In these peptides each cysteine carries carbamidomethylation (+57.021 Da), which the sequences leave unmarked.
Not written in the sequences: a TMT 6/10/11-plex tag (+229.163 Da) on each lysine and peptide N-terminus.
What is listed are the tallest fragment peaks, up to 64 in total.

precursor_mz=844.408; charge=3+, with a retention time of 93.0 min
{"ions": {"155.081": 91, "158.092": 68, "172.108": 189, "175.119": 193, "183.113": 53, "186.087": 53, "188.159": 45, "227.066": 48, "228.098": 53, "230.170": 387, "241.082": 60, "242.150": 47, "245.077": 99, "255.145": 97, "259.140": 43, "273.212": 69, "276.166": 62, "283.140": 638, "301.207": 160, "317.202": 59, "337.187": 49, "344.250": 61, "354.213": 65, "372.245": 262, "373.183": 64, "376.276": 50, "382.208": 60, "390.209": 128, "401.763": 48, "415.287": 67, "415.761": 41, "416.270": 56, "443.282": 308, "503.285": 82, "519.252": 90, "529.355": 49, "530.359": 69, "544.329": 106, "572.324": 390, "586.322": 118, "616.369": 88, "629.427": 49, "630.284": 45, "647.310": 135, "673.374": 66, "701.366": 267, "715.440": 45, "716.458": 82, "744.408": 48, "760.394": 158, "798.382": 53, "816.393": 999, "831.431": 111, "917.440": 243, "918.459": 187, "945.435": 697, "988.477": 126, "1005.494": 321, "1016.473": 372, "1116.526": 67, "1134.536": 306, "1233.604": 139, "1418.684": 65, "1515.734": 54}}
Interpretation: AAAEEDEAPGQVESSALQENTR
Confidence: confident, 99%
Formula: C100[13C]4H168N29[15N]O43 | Theoretical neutral mass: 2530.1986 Da | Explained intensity: 84% | Bonds covered: 20 of 21 | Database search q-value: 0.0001 | Precursor neutral mass: 2530.202 Da | Stretches of unproven order: G10-Q11
Fragment matches:
175.12  y(1)
276.17  y(2)
390.21  y(3)
519.25  y(4)
647.31  y(5)
760.39  y(6)
831.43  y(7)
918.46  y(8)
1005.49  y(9)
1134.54  y(10)
1233.60  y(11)
1418.68  y(13)
1515.73  y(14)
301.21  b(1)
372.25  b(2)
443.28  b(3)
572.32  b(4)
701.37  b(5)
816.39  b(6)
945.44  b(7)
1016.47  b(8)
158.09  y(1)-NH3
259.14  y(2)-NH3
373.18  y(3)-NH3
630.28  y(5)-NH3
988.48  y(9)-NH3
1116.53  y(10)-H2O
798.38  b(6)-H2O
273.21  a(1)
344.25  a(2)
415.29  a(3)
544.33  a(4)
673.37  a(5)
917.44  a(7)
155.08  int PG
186.09  int GQ
227.07  int ED-H2O
242.15  int LQ
245.08  int ED
283.14  int PGQ
382.21  int PGQV
230.17  tag ion

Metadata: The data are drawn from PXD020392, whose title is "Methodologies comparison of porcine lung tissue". Species of origin: Sus scrofa domesticus. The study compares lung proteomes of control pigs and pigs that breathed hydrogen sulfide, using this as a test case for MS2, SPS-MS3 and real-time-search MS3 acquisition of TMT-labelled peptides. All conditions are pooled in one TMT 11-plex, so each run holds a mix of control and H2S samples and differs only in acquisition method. Conditions of this sample: material: lung tissue; tmt mix: control and hydrogen sulfide inhalation lung samples; fraction: fraction 4. Cleaved with trypsin. Instrument = Orbitrap Fusion Lumos; fragmentation = HCD.